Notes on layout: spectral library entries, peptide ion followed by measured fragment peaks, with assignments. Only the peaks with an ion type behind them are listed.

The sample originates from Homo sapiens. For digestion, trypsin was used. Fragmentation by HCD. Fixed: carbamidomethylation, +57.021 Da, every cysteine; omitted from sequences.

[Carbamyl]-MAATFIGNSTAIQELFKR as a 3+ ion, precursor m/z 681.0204
120.080 17 Imm-F
147.058 14 a1
175.118 14 y1
218.095 100 a2
221.128 6 TF-28 internal
246.090 68 b2
249.122 10 TF internal
302.149 14 ATF-18 internal
303.213 7 y2
317.127 41 b3
320.159 7 ATF internal
400.163 10 b4-18
418.174 9 b4
450.281 13 y3
547.231 6 b5-18
553.319 7 y9^2
563.365 11 y4
565.242 11 b5
596.834 7 y10^2
653.857 8 y11^2
678.326 9 b6
692.407 23 y5
738.910 38 y13^2
812.444 26 y14^2
820.465 53 y6
862.967 23 y15^2
889.977 10 y16-17^2
898.487 33 y16^2
933.550 39 y7
934.004 7 y17^2
1004.586 35 y8
1105.634 21 y9
1192.662 15 y10
1306.707 8 y11
1363.727 33 y12
ID confidence: confident

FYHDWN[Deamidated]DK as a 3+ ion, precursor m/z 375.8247
110.071 8 Imm-H
120.081 100 Imm-F
129.102 10 y1-18
130.086 7 y1-17
136.075 15 Imm-Y
147.112 11 y1
159.091 8 Imm-W
253.092 5 HD internal
262.139 19 y2
273.134 5 YH-28 internal
282.116 2 b4^2
301.128 14 YH internal
408.168 15 y6^2
416.155 7 YHD internal
480.694 2 y7-18^2
489.701 13 y7^2
554.197 4 HDWN[Deamidated] internal
563.246 1 y4
678.271 7 y5
ID confidence: confident